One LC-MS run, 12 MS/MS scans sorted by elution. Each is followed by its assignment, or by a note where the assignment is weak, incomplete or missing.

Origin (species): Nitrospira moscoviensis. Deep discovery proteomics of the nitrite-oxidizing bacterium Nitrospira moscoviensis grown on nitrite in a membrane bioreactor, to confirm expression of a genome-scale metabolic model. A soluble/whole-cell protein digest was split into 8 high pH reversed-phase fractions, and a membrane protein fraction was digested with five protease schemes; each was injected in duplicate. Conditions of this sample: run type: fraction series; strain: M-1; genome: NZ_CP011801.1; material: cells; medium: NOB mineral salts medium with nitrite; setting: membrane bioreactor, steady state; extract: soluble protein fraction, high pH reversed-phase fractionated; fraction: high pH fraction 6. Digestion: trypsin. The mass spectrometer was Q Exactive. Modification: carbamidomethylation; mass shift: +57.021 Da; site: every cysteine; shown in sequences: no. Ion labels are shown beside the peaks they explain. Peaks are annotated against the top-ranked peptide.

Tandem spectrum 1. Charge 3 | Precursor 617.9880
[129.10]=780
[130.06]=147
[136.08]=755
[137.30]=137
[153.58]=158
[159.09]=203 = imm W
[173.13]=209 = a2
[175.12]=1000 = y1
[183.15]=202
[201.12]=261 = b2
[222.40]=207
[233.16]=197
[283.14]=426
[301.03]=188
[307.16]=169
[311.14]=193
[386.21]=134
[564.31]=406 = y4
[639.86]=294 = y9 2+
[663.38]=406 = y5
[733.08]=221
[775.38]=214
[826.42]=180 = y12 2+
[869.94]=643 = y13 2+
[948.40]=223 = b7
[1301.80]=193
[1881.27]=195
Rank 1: LSEEDRW[Dioxidation]KLVLFER
Confidence: 85%

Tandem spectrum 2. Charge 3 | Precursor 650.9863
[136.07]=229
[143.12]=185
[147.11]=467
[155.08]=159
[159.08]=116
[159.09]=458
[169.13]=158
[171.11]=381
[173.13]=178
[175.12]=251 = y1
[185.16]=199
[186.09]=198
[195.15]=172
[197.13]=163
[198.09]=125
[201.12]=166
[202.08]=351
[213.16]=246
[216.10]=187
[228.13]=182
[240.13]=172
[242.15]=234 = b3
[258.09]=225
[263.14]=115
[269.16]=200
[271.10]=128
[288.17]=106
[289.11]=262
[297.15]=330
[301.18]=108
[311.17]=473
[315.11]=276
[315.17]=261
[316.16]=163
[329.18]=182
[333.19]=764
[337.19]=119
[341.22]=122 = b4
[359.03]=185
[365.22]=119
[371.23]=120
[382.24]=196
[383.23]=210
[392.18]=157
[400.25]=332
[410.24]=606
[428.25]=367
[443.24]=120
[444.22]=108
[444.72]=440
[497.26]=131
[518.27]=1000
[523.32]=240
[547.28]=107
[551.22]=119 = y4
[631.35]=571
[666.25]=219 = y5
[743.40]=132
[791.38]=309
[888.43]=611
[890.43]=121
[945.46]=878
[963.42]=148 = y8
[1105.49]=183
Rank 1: AAVVIM[Oxidation]TGGLGPTVDDCTR picked at isotope +2
Confidence: 85%

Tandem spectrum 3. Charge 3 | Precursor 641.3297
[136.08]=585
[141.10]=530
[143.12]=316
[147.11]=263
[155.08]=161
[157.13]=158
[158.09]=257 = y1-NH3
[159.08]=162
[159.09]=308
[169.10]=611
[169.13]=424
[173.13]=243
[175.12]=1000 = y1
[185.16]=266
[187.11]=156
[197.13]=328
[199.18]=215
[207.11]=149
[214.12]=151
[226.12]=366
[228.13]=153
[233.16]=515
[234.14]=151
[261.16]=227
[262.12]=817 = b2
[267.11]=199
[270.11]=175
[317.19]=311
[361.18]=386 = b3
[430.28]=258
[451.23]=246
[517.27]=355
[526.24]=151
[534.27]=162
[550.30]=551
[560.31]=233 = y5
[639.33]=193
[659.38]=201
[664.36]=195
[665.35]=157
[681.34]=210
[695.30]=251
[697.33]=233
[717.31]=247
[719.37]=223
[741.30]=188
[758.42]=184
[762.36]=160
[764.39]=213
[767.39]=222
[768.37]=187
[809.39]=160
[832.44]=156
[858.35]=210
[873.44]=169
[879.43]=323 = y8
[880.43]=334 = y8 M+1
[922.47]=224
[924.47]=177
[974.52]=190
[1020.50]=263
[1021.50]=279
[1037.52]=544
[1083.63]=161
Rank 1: FNVIPAGTELGFDAAKDR picked at isotope +1
Confidence: 55%

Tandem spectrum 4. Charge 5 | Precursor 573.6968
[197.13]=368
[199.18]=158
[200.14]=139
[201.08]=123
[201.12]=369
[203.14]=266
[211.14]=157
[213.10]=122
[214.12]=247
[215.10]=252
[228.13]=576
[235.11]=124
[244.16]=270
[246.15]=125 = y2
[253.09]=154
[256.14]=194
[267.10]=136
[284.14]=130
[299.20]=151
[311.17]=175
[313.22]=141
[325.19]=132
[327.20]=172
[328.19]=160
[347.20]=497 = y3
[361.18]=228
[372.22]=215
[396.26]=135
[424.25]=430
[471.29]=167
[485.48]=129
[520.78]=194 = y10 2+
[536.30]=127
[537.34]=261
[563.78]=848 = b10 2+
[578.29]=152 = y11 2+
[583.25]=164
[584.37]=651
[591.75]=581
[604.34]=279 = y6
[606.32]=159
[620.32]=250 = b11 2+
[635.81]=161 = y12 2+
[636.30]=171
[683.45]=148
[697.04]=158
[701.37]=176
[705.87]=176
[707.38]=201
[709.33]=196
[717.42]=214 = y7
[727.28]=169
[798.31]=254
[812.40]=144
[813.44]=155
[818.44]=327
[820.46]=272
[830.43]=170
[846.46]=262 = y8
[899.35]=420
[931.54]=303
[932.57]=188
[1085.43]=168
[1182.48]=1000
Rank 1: KLM[Oxidation]GIVSEHDLLGALDDGHELGTVTAR picked at isotope +1
Confidence: 90%

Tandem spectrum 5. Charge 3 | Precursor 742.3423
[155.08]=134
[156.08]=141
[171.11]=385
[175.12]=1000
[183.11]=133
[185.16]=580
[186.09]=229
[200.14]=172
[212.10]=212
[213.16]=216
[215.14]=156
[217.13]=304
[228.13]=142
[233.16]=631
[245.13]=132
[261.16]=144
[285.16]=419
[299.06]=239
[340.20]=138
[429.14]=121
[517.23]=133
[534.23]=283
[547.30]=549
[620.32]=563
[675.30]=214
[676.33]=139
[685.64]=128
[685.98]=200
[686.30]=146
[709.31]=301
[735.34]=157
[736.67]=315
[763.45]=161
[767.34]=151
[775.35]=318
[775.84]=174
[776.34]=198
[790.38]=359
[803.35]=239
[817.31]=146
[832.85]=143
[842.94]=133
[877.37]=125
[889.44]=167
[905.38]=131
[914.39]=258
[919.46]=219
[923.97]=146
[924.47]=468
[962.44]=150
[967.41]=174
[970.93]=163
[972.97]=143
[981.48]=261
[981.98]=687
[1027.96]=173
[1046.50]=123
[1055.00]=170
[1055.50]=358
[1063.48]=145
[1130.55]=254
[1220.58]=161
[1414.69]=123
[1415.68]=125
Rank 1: no confident match

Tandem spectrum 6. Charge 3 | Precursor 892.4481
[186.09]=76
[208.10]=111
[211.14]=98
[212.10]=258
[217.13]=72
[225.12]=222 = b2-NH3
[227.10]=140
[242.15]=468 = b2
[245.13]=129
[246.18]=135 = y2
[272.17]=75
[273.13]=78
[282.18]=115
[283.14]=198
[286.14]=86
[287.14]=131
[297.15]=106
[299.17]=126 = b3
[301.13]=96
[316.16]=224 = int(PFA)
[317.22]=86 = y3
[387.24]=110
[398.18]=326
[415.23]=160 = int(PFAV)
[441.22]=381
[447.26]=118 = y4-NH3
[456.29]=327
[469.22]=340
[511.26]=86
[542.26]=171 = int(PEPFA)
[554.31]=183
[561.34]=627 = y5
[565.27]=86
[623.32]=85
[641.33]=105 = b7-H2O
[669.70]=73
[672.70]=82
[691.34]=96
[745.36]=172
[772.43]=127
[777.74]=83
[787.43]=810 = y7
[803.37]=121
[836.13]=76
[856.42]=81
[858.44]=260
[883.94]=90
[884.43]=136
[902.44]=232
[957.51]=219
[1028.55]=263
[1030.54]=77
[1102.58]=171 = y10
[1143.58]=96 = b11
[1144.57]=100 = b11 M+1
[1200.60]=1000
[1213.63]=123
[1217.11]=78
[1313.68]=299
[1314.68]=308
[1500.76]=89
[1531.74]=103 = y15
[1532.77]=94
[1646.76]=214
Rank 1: IQGTGTTTFHVN[Deamidated]GGSISLDPEPFAVK picked at isotope +1
Confidence: 90%

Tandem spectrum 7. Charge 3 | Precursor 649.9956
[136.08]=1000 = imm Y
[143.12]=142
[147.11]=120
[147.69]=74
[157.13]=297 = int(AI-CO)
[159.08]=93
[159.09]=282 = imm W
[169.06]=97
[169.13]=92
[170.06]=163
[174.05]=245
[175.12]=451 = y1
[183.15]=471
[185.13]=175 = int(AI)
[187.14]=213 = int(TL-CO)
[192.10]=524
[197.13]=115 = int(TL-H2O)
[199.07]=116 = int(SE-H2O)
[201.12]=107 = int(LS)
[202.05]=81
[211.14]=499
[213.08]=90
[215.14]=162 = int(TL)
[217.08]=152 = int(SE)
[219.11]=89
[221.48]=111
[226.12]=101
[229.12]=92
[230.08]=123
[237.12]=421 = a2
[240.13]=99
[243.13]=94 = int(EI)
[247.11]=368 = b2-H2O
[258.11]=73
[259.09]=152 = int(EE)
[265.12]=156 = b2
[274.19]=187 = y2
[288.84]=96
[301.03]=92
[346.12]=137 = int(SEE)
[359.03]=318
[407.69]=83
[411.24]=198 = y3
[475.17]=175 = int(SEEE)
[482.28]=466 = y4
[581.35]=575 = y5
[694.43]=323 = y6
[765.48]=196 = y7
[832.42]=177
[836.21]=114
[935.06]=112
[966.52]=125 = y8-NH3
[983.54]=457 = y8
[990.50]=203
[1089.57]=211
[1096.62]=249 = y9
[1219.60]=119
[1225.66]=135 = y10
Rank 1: YTLSEEEIW[Dioxidation]AIVAHVR
Confidence: 90%

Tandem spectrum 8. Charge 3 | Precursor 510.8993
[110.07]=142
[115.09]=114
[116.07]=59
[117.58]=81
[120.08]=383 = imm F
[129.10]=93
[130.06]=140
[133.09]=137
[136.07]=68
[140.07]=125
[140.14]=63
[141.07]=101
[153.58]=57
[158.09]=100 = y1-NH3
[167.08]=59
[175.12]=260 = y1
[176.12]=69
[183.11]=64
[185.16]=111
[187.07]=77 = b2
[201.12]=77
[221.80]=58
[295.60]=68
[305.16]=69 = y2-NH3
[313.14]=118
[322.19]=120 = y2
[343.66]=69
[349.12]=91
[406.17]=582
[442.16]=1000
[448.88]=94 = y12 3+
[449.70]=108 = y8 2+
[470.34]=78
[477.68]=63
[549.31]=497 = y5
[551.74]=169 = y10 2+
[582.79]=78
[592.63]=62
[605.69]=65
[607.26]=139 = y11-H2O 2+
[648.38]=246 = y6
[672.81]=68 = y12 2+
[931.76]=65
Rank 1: ADIEGFPDVGGLFR, carrying a calcium ion in place of two protons (+37.947 Da) at an undetermined site
Confidence: 90%

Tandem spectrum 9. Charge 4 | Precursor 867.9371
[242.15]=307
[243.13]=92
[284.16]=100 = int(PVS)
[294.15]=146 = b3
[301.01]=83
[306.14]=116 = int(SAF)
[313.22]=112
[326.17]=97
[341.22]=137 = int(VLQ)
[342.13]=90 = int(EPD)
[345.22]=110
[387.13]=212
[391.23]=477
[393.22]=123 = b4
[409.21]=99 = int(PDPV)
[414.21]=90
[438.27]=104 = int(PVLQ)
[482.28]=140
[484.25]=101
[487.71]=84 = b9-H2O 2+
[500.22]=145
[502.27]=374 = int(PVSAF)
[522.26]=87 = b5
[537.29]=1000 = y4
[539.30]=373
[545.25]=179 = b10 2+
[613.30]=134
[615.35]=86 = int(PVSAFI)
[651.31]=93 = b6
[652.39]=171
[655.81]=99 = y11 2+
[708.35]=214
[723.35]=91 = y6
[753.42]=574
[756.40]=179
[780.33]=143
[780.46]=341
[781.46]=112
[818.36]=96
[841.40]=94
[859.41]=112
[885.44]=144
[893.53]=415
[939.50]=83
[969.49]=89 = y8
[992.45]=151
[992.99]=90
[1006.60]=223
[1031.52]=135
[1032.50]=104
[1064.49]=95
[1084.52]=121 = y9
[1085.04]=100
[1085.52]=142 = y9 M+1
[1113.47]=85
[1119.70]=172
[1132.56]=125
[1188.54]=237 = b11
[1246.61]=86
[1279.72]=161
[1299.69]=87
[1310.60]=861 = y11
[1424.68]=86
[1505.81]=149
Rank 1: GHVVEEEPDPVLQLPVSAFIPEDFVADPHQR picked at isotope +2
Confidence: 90%

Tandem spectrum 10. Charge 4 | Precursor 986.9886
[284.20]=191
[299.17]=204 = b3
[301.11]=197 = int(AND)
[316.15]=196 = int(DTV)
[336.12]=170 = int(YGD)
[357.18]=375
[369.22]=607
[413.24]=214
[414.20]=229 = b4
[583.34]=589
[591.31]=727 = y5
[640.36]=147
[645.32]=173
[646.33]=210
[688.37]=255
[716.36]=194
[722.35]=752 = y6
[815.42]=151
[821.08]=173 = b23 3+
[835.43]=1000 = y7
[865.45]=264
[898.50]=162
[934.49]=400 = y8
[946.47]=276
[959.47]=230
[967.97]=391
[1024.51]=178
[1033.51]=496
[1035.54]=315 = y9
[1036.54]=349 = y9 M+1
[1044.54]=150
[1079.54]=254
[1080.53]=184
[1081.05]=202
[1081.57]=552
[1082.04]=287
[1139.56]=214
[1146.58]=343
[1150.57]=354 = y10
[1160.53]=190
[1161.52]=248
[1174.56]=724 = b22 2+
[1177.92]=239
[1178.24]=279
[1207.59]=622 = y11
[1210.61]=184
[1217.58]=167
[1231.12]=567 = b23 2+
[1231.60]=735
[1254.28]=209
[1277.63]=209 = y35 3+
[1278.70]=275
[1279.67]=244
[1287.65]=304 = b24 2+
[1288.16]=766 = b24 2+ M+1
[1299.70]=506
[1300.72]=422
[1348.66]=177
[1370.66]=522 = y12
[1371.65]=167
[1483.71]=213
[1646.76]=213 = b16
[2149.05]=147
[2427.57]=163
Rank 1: LANDPFTGVHHVTAADREVTSELLYGDTVLMTVTDR picked at isotope +1
Confidence: 90%

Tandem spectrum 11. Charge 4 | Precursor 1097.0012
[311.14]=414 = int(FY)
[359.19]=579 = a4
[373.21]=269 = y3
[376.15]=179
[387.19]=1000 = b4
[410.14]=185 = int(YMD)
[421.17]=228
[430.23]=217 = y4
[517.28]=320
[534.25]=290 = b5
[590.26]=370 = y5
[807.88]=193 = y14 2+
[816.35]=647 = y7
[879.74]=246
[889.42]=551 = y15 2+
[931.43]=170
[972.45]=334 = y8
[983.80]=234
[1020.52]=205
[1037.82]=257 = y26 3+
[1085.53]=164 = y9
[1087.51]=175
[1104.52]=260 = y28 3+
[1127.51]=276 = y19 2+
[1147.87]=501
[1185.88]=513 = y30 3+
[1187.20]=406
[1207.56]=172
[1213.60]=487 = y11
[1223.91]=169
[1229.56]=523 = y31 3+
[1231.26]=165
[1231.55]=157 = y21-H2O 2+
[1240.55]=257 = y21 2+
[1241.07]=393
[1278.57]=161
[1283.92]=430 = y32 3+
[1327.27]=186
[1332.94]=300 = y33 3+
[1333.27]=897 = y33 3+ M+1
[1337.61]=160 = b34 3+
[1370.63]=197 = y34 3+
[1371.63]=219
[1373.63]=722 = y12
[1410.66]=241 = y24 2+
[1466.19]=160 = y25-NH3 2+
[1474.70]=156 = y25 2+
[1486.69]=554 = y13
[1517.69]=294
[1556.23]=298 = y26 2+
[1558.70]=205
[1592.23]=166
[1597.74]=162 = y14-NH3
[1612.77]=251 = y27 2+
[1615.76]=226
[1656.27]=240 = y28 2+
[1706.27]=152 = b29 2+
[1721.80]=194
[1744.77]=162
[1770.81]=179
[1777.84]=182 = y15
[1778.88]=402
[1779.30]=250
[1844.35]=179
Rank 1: DSAIFYMDESLYQLARPEPYTDYQLCGALRPECGPEK picked at isotope +2
Confidence: 99%

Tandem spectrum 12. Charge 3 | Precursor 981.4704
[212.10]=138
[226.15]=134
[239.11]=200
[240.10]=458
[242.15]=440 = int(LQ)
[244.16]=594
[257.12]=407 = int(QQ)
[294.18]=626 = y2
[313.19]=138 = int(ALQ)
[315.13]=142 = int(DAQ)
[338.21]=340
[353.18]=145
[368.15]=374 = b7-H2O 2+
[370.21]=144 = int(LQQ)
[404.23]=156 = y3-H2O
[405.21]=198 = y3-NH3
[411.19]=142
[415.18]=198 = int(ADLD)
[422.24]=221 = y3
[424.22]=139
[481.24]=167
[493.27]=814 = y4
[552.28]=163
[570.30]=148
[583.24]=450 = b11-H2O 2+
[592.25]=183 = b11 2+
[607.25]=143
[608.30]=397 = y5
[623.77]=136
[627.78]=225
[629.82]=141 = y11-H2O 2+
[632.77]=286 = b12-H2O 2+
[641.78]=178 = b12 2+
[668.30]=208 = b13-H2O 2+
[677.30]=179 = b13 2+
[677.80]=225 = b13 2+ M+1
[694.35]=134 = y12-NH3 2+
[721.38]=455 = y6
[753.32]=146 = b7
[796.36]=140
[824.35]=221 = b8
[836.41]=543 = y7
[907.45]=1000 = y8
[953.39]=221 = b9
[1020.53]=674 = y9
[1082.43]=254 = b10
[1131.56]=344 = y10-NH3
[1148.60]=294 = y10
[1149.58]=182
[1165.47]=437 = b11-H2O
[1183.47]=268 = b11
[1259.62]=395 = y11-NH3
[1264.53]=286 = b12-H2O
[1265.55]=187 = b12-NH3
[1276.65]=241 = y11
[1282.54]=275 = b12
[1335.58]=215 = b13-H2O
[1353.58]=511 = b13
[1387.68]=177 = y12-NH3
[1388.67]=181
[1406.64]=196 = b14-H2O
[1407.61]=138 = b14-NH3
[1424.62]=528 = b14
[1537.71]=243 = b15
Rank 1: ESQDVGHAEETVAALQQQLADLDAQFK picked at isotope +1
Confidence: 90%
Could also be: ESQDVGHAEETVAALQ[Deamidated]QQLADLDAQFK, probability 10%
A deamidated peptide is hard to tell from a heavier isotope of the unmodified one.